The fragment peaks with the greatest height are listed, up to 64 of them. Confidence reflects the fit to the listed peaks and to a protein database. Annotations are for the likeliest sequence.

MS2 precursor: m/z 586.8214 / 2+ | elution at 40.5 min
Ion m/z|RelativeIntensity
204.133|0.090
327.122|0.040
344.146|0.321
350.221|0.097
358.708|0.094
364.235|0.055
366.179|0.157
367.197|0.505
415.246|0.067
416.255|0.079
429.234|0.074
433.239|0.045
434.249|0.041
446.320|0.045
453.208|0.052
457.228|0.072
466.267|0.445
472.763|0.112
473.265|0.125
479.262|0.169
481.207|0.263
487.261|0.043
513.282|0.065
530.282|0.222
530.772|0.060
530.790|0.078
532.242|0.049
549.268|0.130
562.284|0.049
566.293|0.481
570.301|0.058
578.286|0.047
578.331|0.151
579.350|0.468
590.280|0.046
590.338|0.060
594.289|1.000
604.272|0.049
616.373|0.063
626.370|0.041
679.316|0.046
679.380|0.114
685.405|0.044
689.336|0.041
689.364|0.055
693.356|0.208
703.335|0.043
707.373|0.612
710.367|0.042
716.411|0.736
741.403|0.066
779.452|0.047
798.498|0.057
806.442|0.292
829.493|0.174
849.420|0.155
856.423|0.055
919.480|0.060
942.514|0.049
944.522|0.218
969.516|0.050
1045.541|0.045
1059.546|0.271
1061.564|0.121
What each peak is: y2 at 204.133, b3 at 344.146, int(HIV) at 350.221, y6 2+ at 358.708, int(LHI) at 364.235, int(DLH) at 366.179, y3 at 367.197, y7 2+ at 415.246, a4 at 429.234, b4 at 457.228, y4 at 466.267, y8 2+ at 472.763, y8 2+ isotope at 473.265, int(DLHI) at 479.262, int(DDLH) at 481.207, int(HIVY) at 513.282, y9 2+ at 530.282, a5 at 566.293, y5 at 579.350, b5 at 594.289, a6 at 679.380, b6-H2O at 689.364, b6 at 707.373, y6 at 716.411, b7 at 806.442, y7 at 829.493, y8 at 944.522, b8 at 969.516, y9 at 1059.546
Peptide call: LDDLHIVYGK
Estimated confidence: confident, 99%
Mods: none
Molecular formula: C54H85N13O16
Mass error: +3.9 ppm
Explained intensity: 76%
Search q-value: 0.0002
Observed mass: 1171.628 Da
Termini: one end was not made by the enzyme

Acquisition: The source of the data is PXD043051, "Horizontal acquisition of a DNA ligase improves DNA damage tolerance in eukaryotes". In terms of species, the sample is from Adineta vaga. Experimental condition: material: whole animal soluble protein extract. Protein cleavage by trypsin. The measurements were made on timsTOF Pro.